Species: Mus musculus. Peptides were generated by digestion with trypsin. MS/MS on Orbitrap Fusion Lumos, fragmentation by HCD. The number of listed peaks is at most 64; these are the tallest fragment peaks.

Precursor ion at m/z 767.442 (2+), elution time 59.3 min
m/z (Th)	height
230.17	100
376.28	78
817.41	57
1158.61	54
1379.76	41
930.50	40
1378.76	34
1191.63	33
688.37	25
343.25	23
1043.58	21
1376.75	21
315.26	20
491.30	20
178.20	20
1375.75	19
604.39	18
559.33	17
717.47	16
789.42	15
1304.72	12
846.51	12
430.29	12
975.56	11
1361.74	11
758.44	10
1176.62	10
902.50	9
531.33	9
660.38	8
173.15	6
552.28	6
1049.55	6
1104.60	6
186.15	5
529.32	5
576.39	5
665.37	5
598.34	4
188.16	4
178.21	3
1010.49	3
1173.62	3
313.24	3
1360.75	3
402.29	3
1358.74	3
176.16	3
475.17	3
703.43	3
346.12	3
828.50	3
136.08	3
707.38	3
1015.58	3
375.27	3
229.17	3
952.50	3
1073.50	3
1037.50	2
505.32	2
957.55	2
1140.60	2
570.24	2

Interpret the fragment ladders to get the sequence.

Precursor record: m/z 767.442 | charge 2+ | neutral mass 1532.869 Da.

For the y series, read from the C-terminus and start from water plus a proton (19.018):
y1 376.28: +357.26 = K(+229.16)
y2 491.30: +115.02 = D
y3 604.39: +113.09 = L/I
y4 717.47: +113.08 = L/I
y5 846.51: +129.04 = E
y6 975.56: +129.05 = E
y7 1104.60: +129.04 = E
y8 1191.63: +87.03 = S
Subtracting the last y ion from MH+: 342.25 = L/I with the terminal +229.16

b ladder, read from the N-terminal end, beginning with a proton (1.007):
b1 343.25: +342.24 = L/I with the terminal +229.16
b2 430.29: +87.04 = S
b3 559.33: +129.04 = E
b4 688.37: +129.04 = E
b5 817.41: +129.04 = E
b6 930.50: +113.09 = L/I
b7 1043.58: +113.08 = L/I
b8 1158.61: +115.03 = D
What remains between the final b ion and the whole peptide (MH+, less water)? 357.26 = K(+229.16)

The assignment is (tmt)-LSEEELLDK(tmt), and calculation gives its mass as 1532.870 Da. The steps do not tell L from I, so the letters chosen there are not shown by the ladders.

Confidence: almost certain, 99%
Fragment ions:
| m/z | ion |
|---|---|
| 376.28 | y1 |
| 491.30 | y2 |
| 604.39 | y3 |
| 717.47 | y4 |
| 846.51 | y5 |
| 975.56 | y6 |
| 1104.60 | y7 |
| 1191.63 | y8 |
| 343.25 | b1 |
| 430.29 | b2 |
| 559.33 | b3 |
| 688.37 | b4 |
| 817.41 | b5 |
| 930.50 | b6 |
| 1043.58 | b7 |
| 1158.61 | b8 |
| 828.50 | y5-H2O |
| 957.55 | y6-H2O |
| 1173.62 | y8-H2O |
| 1140.60 | b8-H2O |
| 315.26 | a1 |
| 402.29 | a2 |
| 531.33 | a3 |
| 660.38 | a4 |
| 789.42 | a5 |
| 902.50 | a6 |
| 1015.58 | a7 |
| 758.44 | prec-H2O++ |
| 346.12 | internal-SEE |
| 475.17 | internal-SEEE |
| 230.17 | intact tag |